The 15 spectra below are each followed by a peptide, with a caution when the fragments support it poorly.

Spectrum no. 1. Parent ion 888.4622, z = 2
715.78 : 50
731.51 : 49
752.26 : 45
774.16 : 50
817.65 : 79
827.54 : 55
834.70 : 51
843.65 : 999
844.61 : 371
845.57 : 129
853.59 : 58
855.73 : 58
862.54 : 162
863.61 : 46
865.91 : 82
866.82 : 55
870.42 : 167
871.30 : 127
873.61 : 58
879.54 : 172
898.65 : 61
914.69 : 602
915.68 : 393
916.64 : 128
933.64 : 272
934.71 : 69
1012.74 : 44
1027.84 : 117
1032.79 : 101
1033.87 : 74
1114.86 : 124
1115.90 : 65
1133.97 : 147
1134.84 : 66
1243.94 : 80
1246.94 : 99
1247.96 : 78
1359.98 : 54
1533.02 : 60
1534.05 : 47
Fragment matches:
843.65 → y9
914.69 → y10 +A
1027.84 → y11 +L
1114.86 → y12 +S
1243.94 → y13 +E
862.54 → b8
933.64 → b9 +A
1533.02 → b16
731.51 → b7-H2O
1012.74 → b10-H2O
834.70 → a8
879.54 → parent-H2O^2
844.61 → y9 isotope
863.61 → b8 isotope
915.68 → y10 isotope
934.71 → b9 isotope
1115.90 → y12 isotope
1534.05 → b16 isotope
Peptide candidates:
#1 VNFTAESLAPSAGSSLPK - highly likely

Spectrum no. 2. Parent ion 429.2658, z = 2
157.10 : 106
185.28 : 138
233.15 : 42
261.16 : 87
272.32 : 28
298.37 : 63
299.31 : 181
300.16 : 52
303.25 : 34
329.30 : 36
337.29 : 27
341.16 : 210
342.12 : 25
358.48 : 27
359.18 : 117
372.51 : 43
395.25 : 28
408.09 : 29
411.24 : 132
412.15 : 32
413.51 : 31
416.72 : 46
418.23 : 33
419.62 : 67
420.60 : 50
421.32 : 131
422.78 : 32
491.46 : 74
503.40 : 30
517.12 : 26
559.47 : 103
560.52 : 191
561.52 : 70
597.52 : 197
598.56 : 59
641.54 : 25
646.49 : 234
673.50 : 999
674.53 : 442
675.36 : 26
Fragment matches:
503.40 → y4
560.52 → y5 +G
673.50 → y6 +L
185.28 → b2 +AI
298.37 → b3 +L
299.31 → y3-H2O
561.52 → y5 isotope
674.53 → y6 isotope
Peptide candidates:
#1 AILGWGLK - highly likely

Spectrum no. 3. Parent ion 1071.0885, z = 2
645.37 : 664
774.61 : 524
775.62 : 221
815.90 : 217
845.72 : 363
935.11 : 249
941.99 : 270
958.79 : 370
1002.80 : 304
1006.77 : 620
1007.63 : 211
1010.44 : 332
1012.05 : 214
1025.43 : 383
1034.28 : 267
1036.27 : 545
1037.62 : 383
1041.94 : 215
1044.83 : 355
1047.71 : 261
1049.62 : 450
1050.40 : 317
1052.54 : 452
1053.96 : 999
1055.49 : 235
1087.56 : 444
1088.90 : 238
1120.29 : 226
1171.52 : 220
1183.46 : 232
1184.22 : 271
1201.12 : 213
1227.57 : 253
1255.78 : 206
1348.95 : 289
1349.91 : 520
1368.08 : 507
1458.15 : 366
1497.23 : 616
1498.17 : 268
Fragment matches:
645.37 → y6
774.61 → y7 +E
845.72 → y8 +A
958.79 → y9 +L
1087.56 → y10 +E
1201.12 → y11 +L
1458.15 → y14 +SGL
1368.08 → b14
1497.23 → b15 +E
775.62 → y7 isotope
1498.17 → b15 isotope
Peptide candidates:
#1 LSADLLASGLLELAEPSLSNK - highly likely

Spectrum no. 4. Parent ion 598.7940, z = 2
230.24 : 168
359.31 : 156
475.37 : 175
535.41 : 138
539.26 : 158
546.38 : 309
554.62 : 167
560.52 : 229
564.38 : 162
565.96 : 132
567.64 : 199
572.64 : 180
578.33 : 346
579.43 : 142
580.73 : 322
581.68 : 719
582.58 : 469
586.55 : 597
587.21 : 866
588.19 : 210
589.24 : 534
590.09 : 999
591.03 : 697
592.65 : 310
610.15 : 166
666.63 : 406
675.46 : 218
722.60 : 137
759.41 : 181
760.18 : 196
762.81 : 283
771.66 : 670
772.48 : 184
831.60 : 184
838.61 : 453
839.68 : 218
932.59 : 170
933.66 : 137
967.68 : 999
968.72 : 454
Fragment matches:
475.37 → y4
546.38 → y5 +A
675.46 → y6 +E
838.61 → y7 +Y
967.68 → y8 +E
230.24 → b2 +TQ
359.31 → b3 +E
722.60 → b6 +YEA
590.09 → parent-H2O^2
839.68 → y7 isotope
968.72 → y8 isotope
Peptide candidates:
#1 TQEYEASQLK - almost certain

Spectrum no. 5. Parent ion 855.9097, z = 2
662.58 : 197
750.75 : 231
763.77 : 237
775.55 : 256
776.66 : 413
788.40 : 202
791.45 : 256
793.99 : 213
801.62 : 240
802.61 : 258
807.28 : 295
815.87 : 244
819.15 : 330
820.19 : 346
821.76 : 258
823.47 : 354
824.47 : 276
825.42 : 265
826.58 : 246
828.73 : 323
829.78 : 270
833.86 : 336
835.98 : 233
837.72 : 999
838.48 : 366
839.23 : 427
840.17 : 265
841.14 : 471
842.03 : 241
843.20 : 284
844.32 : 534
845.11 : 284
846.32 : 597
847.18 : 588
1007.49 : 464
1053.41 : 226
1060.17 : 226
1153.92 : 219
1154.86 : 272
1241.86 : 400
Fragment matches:
662.58 → y6
1007.49 → y9 +SEE
1154.86 → y10 +F
1241.86 → y11 +S
791.45 → y7 or b8
Peptide candidates:
#1 GALDLSFSEESVAEEK - highly likely

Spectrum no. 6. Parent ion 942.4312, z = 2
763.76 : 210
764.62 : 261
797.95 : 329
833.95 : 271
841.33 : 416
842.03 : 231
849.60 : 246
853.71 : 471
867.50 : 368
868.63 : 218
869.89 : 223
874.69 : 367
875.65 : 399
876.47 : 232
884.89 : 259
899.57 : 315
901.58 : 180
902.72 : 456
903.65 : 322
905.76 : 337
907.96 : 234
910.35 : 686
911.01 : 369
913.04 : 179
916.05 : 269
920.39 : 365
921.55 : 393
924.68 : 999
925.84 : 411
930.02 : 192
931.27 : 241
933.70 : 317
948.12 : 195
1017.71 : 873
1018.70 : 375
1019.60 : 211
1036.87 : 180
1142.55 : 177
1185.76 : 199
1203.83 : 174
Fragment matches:
920.39 → y9
1017.71 → y10 +P
1203.83 → y12 +GE
867.50 → b8
1185.76 → y12-H2O
933.70 → parent-H2O^2
868.63 → b8 isotope
1018.70 → y10 isotope
Peptide candidates:
#1 FAEMSDGEPGGFSLQSKP - highly likely

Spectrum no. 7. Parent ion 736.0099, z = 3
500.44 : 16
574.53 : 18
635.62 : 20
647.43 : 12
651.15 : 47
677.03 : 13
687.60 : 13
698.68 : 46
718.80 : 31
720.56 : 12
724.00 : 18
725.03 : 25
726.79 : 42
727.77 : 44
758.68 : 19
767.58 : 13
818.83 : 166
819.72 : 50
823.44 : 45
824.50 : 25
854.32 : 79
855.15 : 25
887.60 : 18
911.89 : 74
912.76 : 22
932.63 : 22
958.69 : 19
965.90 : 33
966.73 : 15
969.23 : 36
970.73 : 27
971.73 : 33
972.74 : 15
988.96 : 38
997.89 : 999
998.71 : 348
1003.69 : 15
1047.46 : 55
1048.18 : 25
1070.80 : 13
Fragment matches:
818.83 → y14^2
997.89 → y18^2
854.32 → b9
855.15 → b9 isotope
Peptide candidates:
#1 IVGDDAPGETWHM[Oxidation]VFTTEGK - highly likely

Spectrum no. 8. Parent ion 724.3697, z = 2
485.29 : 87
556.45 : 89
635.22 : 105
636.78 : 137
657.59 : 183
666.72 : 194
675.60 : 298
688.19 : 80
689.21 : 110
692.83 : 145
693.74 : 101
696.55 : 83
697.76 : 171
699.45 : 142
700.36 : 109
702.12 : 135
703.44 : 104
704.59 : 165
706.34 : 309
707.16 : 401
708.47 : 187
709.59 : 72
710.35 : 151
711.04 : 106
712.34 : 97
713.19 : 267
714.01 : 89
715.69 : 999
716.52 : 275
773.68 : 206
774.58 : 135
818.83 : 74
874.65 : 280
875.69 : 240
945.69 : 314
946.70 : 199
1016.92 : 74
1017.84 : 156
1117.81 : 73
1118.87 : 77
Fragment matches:
773.68 → y7
874.65 → y8 +T
945.69 → y9 +A
1016.92 → y10 +A
1117.81 → y11 +T
689.21 → y14^2 +STA
675.60 → b8
485.29 → b6-H2O
556.45 → b7-H2O
657.59 → b8-H2O
715.69 → parent-H2O^2
946.70 → y9 isotope
Peptide candidates:
#1 ASTATAATPVAETEK - highly likely

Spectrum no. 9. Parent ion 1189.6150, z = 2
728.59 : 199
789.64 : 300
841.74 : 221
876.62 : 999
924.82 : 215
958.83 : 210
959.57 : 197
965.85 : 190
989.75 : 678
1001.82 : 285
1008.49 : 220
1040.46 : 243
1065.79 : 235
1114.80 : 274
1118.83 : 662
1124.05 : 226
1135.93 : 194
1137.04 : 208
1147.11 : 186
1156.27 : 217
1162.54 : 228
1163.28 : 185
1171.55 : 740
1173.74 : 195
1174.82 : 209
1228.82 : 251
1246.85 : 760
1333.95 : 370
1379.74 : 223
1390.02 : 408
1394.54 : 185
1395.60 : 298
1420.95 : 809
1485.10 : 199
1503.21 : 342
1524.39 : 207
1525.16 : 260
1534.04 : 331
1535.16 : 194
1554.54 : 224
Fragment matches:
789.64 → y7
876.62 → y8 +S
989.75 → y9 +L
1118.83 → y10 +E
1246.85 → y12 +GA
1333.95 → y13 +S
1420.95 → y14 +S
1534.04 → y15 +L
1040.46 → y20^2
958.83 → b9
1390.02 → b14
1503.21 → b15 +L
1228.82 → y12-H2O
728.59 → b7-H2O
1114.80 → b11-H2O
1485.10 → b15-H2O
1535.16 → y15 isotope
Peptide candidates:
#1 IVSVFAEVLSSGAELSNEQTAAR - highly likely

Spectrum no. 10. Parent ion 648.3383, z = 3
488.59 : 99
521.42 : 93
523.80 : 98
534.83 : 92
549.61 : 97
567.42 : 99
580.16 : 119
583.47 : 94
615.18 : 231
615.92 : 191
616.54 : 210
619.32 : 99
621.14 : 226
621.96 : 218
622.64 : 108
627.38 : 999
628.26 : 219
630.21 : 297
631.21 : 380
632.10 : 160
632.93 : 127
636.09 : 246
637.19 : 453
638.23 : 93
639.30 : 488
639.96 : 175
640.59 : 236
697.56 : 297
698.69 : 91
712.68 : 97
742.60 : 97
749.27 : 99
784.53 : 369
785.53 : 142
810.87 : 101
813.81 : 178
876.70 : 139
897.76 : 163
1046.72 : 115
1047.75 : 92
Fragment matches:
583.47 → y5
640.59 → y6 +G
697.56 → y7 +G
784.53 → y8 +S
897.76 → y9 +L
712.68 → y14^2
813.81 → y16^2 +SD
488.59 → b9^2
1046.72 → b10 +A
615.18 → b12-H2O^2
698.69 → y7 isotope
785.53 → y8 isotope
1047.75 → b10 isotope
Peptide candidates:
#1 M[Oxidation]GLSDKDIVALSGGHTIGR - almost certain

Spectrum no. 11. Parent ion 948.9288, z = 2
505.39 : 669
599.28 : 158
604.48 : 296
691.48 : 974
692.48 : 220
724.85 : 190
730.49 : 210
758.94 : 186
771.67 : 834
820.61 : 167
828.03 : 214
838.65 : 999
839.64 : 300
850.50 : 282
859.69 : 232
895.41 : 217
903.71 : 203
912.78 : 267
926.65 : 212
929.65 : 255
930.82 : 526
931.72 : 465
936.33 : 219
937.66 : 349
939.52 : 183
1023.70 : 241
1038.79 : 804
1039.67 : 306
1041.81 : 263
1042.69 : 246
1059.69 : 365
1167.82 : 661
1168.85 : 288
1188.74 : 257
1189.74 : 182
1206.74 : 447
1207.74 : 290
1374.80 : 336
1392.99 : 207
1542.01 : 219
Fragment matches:
505.39 → y5
604.48 → y6 +V
691.48 → y7 +S
838.65 → y8 +F
1038.79 → y10 +SL
1167.82 → y11 +E
730.49 → b6
859.69 → b7 +E
1059.69 → b9 +SL
1206.74 → b10 +F
820.61 → y8-H2O
599.28 → b5-H2O
929.65 → b8-NH3
1188.74 → b10-H2O
1374.80 → b12-H2O
692.48 → y7 isotope
839.64 → y8 isotope
1039.67 → y10 isotope
1168.85 → y11 isotope
1207.74 → b10 isotope
Peptide candidates:
#1 ENEEDLESLFSVGGTDR - highly likely

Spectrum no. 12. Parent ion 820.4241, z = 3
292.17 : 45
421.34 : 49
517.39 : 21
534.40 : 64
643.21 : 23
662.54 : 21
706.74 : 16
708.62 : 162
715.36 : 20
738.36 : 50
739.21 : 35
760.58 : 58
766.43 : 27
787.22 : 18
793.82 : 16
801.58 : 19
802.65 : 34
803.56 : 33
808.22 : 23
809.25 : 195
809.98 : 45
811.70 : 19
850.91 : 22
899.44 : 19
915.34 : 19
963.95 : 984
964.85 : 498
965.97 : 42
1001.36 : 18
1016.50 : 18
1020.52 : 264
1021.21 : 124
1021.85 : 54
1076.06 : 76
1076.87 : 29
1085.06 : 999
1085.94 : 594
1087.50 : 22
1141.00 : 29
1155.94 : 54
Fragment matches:
662.54 → y5
850.91 → y15^2
1020.52 → y18^2 +LPE
1085.06 → y19^2 +E
766.43 → y20^3 +Q
292.17 → b2 +YQ
421.34 → b3 +E
534.40 → b4 +L
760.58 → b6 +PE
517.39 → b4-NH3
963.95 → y17^2 or b17^2
Peptide candidates:
#1 YQELPEAELEALLAQVEEEKK - highly likely

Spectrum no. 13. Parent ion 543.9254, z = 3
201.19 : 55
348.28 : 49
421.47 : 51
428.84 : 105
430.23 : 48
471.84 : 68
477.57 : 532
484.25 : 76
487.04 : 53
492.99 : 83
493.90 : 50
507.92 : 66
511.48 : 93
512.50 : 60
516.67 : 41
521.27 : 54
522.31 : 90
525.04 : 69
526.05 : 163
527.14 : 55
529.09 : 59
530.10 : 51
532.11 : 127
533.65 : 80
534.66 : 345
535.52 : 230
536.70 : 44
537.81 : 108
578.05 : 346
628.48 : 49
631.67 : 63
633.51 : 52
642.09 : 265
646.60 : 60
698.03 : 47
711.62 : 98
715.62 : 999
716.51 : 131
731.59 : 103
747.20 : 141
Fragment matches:
428.84 → y7^2
492.99 → y8^2 +Q
578.05 → y10^2 +AV
642.09 → y11^2 +Q
715.62 → y12^2 +F
477.57 → y12^3
201.19 → b2 +AE
348.28 → b3 +F
Peptide candidates:
#1 AEFQAVQAQHETDR - highly likely

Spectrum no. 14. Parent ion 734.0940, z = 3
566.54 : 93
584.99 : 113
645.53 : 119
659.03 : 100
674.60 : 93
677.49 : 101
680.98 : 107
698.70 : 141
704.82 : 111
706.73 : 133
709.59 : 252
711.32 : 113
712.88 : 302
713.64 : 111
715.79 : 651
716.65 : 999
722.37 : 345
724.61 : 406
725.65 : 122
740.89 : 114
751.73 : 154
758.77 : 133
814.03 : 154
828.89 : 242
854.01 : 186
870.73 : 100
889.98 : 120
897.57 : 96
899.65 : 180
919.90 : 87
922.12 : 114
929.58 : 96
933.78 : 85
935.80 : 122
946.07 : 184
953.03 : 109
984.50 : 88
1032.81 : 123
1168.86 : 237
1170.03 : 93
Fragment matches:
645.53 → y7
758.77 → y8 +L
1168.86 → y12
584.99 → y12^2
933.78 → b10
1032.81 → b11 +V
722.37 → b15^2
814.03 → b17^2 +LA
870.73 → b18^2 +L
984.50 → b21^2 +GVA
712.88 → b15-H2O^2
1170.03 → y12 isotope
Peptide candidates:
#1 ASAM[Oxidation]ATSILAVPVTILALGVASK - about even

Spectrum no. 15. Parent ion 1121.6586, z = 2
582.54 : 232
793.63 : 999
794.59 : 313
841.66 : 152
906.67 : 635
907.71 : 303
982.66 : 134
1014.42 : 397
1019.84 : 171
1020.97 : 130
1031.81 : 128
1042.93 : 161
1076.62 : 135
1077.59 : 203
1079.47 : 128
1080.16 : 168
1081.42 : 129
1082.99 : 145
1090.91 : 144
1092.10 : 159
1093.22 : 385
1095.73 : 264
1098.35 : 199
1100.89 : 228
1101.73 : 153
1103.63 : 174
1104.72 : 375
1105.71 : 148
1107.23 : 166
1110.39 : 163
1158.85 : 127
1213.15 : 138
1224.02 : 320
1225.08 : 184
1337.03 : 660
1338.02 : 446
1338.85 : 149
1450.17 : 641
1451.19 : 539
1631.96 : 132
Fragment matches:
582.54 → y5
793.63 → y7 +PN
906.67 → y8 +L
1019.84 → y9 +L
1090.91 → y10 +A
1224.02 → b11
1337.03 → b12 +L
1450.17 → b13 +L
794.59 → y7 isotope
907.71 → y8 isotope
1020.97 → y9 isotope
1225.08 → b11 isotope
1338.02 → b12 isotope
1451.19 → b13 isotope
Peptide candidates:
#1 LQELLLAEELALLPNPPIQK - highly likely

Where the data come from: Organism: Selaginella moellendorffii. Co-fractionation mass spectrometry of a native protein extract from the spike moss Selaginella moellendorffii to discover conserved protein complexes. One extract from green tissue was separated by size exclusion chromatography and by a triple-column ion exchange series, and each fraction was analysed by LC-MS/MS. The sample was digested using trypsin. Spectrometer: Orbitrap Fusion Lumos. The fragment scans are low resolution (about ±0.5 m/z).